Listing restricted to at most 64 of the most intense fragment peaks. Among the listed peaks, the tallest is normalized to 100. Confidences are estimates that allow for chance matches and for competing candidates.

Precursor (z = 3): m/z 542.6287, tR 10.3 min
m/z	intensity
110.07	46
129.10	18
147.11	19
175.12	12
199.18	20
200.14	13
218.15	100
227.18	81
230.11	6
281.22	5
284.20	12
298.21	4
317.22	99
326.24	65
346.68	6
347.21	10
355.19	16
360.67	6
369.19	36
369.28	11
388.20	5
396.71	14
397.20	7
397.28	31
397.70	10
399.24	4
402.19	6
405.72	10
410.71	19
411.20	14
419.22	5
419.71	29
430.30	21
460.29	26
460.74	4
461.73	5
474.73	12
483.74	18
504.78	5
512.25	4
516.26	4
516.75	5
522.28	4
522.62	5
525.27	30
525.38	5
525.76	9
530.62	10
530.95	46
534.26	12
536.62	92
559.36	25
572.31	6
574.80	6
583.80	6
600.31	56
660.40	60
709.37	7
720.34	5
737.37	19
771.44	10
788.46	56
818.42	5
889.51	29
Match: RIESNHTQTVLATR, 99%
PTMs: none
Mass error: -0.2 ppm
Explained intensity: 48%
Protein match: non-specific serine/threonine protein kinase (Amuc_1421, B2UKX1)
Observed mass: 1624.864 Da
Order not shown by the fragments: R1-E3, S4-N5, A12-T13
Explained peaks:
110.07	46	imm. H
129.10	18	unknown
147.11	19	unknown
175.12	12	y1
199.18	20	unknown
200.14	13	unknown
218.15	100	unknown
227.18	81	unknown
230.11	6	internal TQ
281.22	5	unknown
284.20	12	internal VLA
298.21	4	unknown
317.22	99	unknown
326.24	65	unknown
346.68	6	unknown
347.21	10	y3
355.19	16	unknown
360.67	6	b6-NH3^2
369.19	36	b6^2
369.28	11	unknown
388.20	5	unknown
396.71	14	unknown
397.20	7	unknown
397.28	31	unknown
397.70	10	unknown
399.24	4	b3
402.19	6	unknown
405.72	10	unknown
410.71	19	b7-H2O^2
411.20	14	b7-NH3^2
419.22	5	unknown
419.71	29	b7^2
430.30	21	unknown
460.29	26	y4
460.74	4	unknown
461.73	5	unknown
474.73	12	b8-H2O^2
483.74	18	b8^2
504.78	5	y9-H2O^2
512.25	4	unknown
516.26	4	unknown
516.75	5	unknown
522.28	4	unknown
522.62	5	unknown
525.27	30	unknown
525.38	5	unknown
525.76	9	unknown
530.62	10	unknown
530.95	46	unknown
534.26	12	b9^2
536.62	92	p-H2O^3
559.36	25	y5
572.31	6	a5
574.80	6	b10-H2O^2
583.80	6	b10^2
600.31	56	b5
660.40	60	y6
709.37	7	a6
720.34	5	b6-NH3
737.37	19	b6
771.44	10	y7-NH3
788.46	56	y7
818.42	5	unknown
889.51	29	y8

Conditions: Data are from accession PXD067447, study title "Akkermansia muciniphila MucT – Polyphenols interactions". Sample species: Akkermansia muciniphila ATCC BAA-835. Digestion of the proteins employed trypsin. Instrument: Orbitrap Exploris 480; fragmentation: HCD.